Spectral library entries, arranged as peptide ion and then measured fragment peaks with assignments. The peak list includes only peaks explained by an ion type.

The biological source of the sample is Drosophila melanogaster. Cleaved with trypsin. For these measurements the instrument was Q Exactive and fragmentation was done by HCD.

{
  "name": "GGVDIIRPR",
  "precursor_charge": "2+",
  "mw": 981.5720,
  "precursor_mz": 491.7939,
  "mz_values": [769.471, 752.441, 711.417, 637.414, 541.364, 524.330, 482.779, 463.286, 442.224, 411.247, 329.145, 327.724, 272.171, 271.180, 255.145, 214.119, 175.119, 158.092, 112.087],
  "intensity_values": [15, 40, 10, 14, 17, 41, 21, 5, 9, 16, 36, 88, 32, 9, 11, 21, 100, 15, 22],
  "ann": ["y6", "y6-NH3", "b7", "y5-NH3", "y4", "y4-NH3", "precursor-H2O++", "y8++", "b5", "y3-NH3", "b4", "y5++", "y2", "y4++", "y2-NH3", "b3", "y1", "y1-NH3", "immonium R-NH3"]
}
Confidence: almost certain, 99%

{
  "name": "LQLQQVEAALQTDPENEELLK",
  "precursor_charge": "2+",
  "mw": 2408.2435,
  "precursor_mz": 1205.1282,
  "mz_values": [1799.906, 1798.910, 1699.840, 1570.793, 1499.757, 1428.723, 1315.636, 1298.614, 1297.636, 1187.576, 1086.528, 981.540, 971.503, 954.481, 910.504, 839.452, 745.409, 712.310, 710.423, 693.399, 631.366, 611.355, 599.230, 594.328, 502.321, 498.263, 486.221, 485.234, 483.291, 470.187, 469.276, 466.267, 428.214, 373.282, 370.208, 357.175, 356.192, 355.233, 341.145, 339.165, 313.186, 260.198, 257.124, 244.092, 242.149, 229.118, 228.134, 225.123, 214.154, 200.139, 147.112, 130.086, 129.102, 101.071],
  "intensity_values": [9, 6, 13, 15, 17, 19, 13, 17, 4, 24, 12, 10, 100, 4, 5, 5, 12, 12, 11, 6, 8, 13, 13, 8, 10, 6, 4, 4, 12, 10, 12, 8, 4, 8, 33, 5, 5, 22, 8, 12, 4, 6, 15, 5, 91, 4, 5, 14, 5, 4, 8, 4, 5, 12],
  "ann": ["y16 M+1", "y16", "y15", "y14", "y13", "y12", "y11", "y11-NH3", "y11-H2O", "y10", "y9", "b9", "y8", "y8-NH3", "b8", "b7", "y6", "internal-PENEEL", "b6", "b6-NH3", "y5", "b5", "internal-PENEE", "b5-NH3", "y4", "internal-QLQQ", "internal-NEEL", "internal-QQVE", "b4", "internal-PENE", "internal-LQQV", "b4-NH3", "internal-QVEA", "y3", "internal-QLQ", "internal-QVE", "internal-QQV", "b3", "internal-PEN", "internal-QVE-H2O", "internal-ALQ", "y2", "internal-QQ", "internal-EN", "b2", "internal-VE", "internal-QV", "b2-NH3", "a2", "internal-QV-CO", "y1", "y1-NH3", "y1-H2O", "immonium Q"]
}
Confidence: almost certain, 99%

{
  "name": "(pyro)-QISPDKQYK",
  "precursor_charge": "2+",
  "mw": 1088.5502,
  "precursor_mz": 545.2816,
  "mz_values": [865.445, 780.383, 778.409, 762.377, 761.382, 760.392, 681.356, 632.304, 566.331, 469.241, 438.236, 433.223, 428.215, 424.220, 421.208, 420.225, 389.708, 380.701, 341.181, 312.153, 310.177, 300.119, 294.145, 244.129, 225.122, 213.087, 201.124, 197.128, 185.091, 173.128, 157.097, 147.113, 136.076, 130.086, 129.102, 101.071],
  "intensity_values": [12, 13, 49, 12, 12, 18, 27, 13, 21, 19, 13, 47, 6, 7, 12, 8, 78, 13, 23, 17, 16, 10, 4, 10, 15, 21, 9, 50, 13, 8, 10, 58, 65, 37, 100, 19],
  "ann": ["y7", "b7", "y6", "b7-H2O", "y6-NH3", "y6-H2O", "y5", "internal-PDKQY", "y4", "internal-PDKQ", "y3", "y7++", "internal-SPDK", "y7-H2O++", "y3-NH3", "y3-H2O", "y6++", "y6-H2O++", "y5++", "b3", "y2", "internal-SPD", "b3-H2O", "internal-DK", "b2", "internal-PD", "internal-IS", "a2", "internal-SP", "internal-IS-CO", "internal-SP-CO", "y1", "immonium Y", "y1-NH3", "y1-H2O", "immonium Q"]
}
Confidence: almost certain, 99%

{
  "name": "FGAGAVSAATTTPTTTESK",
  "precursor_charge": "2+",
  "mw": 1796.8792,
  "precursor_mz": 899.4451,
  "mz_values": [1394.702, 1295.631, 1277.623, 1208.597, 1137.562, 1066.525, 965.479, 864.429, 846.424, 763.382, 745.375, 732.361, 661.329, 643.322, 617.276, 572.284, 565.282, 530.245, 503.260, 485.250, 475.267, 464.233, 404.192, 376.198, 363.189, 345.175, 333.155, 305.161, 276.134, 258.145, 257.124, 240.134, 234.144, 228.134, 205.097, 200.103, 199.107, 186.088, 171.112, 159.076, 147.113, 141.065, 130.086, 129.102, 129.066, 120.081],
  "intensity_values": [18, 63, 9, 23, 35, 35, 22, 25, 5, 100, 10, 4, 3, 5, 5, 5, 15, 7, 12, 8, 24, 16, 38, 39, 5, 5, 14, 5, 9, 4, 33, 3, 14, 6, 17, 7, 5, 9, 4, 5, 8, 6, 6, 11, 6, 24],
  "ann": ["y14", "y13", "y13-H2O", "y12", "y11", "y10", "y9", "y8", "y8-H2O", "y7", "y7-H2O", "b9", "b8", "b8-H2O", "internal-PTTTES", "b7-H2O", "y5", "internal-PTTTE", "b6", "b6-H2O", "a6", "y4", "b5", "a5", "y3", "y3-H2O", "b4", "a4", "b3", "internal-AVS", "internal-GAGA", "internal-AVS-H2O", "y2", "internal-GAV", "b2", "internal-AGA", "internal-TP", "internal-GAG", "internal-AV", "internal-SA", "y1", "internal-SA-H2O", "y1-NH3", "y1-H2O", "internal-GA", "immonium F"]
}
Confidence: almost certain, 99%